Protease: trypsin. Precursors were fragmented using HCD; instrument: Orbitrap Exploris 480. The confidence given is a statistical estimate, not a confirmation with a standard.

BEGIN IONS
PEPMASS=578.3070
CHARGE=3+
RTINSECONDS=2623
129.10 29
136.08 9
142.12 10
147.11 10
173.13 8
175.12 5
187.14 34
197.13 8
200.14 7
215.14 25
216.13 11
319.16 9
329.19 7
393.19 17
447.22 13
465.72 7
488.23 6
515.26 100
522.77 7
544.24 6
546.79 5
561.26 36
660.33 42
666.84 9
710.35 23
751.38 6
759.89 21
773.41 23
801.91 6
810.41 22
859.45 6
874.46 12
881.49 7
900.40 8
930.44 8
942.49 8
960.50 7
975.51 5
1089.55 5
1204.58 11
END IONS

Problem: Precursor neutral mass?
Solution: Applying (m/z − 1.00728) × 3 yields 1731.899 Da.

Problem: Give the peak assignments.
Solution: 147.11 y1, 319.16 y3, 447.22 y5, 561.26 y6, 660.33 y7, 773.41 y8, 874.46 y9, 975.51 y10, 1089.55 y11, 1204.58 y12, 666.84 y13^2, 710.35 y14^2, 759.89 y15^2, 810.41 y16^2, 215.14 b2, 859.45 b8, 960.50 b9, 129.10 y1-18, 544.24 y6-17, 751.38 y15-17^2, 801.91 y16-17^2, 197.13 b2-18, 942.49 b9-18, 187.14 a2, 216.13 internal-SK

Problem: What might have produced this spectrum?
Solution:
- ITVSKDNTTIVNGAGDK [confident, 99%]

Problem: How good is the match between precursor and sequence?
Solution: That is an error of -0.6 ppm, since the calculated m/z is 578.3074.